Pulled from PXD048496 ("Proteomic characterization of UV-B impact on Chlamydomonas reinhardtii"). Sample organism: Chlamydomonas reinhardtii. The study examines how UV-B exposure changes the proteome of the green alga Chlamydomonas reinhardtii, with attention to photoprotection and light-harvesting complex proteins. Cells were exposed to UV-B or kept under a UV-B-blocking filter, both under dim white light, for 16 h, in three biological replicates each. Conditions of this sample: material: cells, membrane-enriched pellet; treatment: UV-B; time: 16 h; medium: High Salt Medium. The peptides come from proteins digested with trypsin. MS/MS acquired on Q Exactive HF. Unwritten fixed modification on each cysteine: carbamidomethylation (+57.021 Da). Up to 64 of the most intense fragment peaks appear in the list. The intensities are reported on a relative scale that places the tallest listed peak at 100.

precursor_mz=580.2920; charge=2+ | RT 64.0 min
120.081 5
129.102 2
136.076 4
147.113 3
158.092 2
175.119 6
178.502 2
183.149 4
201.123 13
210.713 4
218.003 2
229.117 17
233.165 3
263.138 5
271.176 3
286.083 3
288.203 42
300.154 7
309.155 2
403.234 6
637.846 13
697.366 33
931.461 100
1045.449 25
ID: VEAYFFDIR
Estimated confidence: 99%
Elemental formula: C56H78N12O15
Share of listed intensity explained: 78%
Backbone bonds with an ion: 6 of 8
Protein: Protein translocase subunit SecA (CHLRE_12g517900v5, A0A2K3D3X9)
Species: Chlamydomonas reinhardtii
Measured neutral mass: 1158.569 Da
Order not fixed by the main ion series: V1-E2
Peak annotations: 931.46 = y7; 288.20 = y2; 697.37 = y5; 229.12 = b2; 201.12 = a2; 300.15 = b3; 175.12 = y1; 403.23 = y3; 120.08 = immonium F; 136.08 = immonium Y; 271.18 = y2-NH3; 158.09 = y1-NH3